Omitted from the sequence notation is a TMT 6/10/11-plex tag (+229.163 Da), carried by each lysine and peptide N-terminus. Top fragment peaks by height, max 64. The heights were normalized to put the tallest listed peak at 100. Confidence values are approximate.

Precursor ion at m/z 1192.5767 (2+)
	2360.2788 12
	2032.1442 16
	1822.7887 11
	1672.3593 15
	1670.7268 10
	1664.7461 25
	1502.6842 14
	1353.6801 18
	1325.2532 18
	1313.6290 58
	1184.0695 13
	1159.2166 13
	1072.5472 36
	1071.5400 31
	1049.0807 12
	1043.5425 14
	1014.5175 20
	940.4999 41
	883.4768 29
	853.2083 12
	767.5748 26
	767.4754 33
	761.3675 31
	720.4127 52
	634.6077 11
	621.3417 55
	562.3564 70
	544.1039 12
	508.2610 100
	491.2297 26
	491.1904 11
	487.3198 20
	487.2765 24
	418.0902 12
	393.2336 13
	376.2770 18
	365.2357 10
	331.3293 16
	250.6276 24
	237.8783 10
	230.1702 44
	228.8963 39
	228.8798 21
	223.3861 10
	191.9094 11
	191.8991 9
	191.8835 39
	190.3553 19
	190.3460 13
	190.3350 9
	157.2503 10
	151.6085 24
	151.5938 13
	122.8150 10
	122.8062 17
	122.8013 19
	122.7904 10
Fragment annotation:
* 376.2770 = y1 +K
* 562.3564 = y2 +W
* 1014.5175 = y6
* 1313.6290 = y9 +PSD
* 1664.7461 = y12 +YGM
* 393.2336 = b1 +Y
* 508.2610 = b2 +D
* 621.3417 = b3 +I
* 720.4127 = b4 +V
* 883.4768 = b5 +Y
* 940.4999 = b6 +G
* 1071.5400 = b7 +M
* 365.2357 = a1
* 1043.5425 = a7
* 1184.0695 = precursor-NH3 2+
* 230.1702 = whole tag
* 1072.5472 = b7 isotope
Best candidate: YDIVYGMPSDSYSDWK
Match confidence: almost certain, 99%
Modified residues: only the fixed ones
Elemental formula: C104[13C]8H160N20[15N]2O33S
Mass error: -2.5 ppm
Matched intensity: 48%
Bonds covered: 10 of 15
Order not shown by the fragments: P8-D10, S11-D14

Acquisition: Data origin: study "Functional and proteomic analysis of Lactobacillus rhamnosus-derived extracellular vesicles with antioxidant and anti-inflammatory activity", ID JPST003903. Taxon: Lacticaseibacillus rhamnosus. Conditions of this sample: strain: BS-Pro-8 (KCTC 15876BP); material: bacterial vesicles (extracellular vesicles and cell-derived vesicles, pooled); method: TMT 6-plex, nano-LC C18, Orbitrap Exploris 480; tmt channels: extracellular vesicles and cell-derived vesicles. Protease for the digest: trypsin. MS2 fragmentation method: HCD.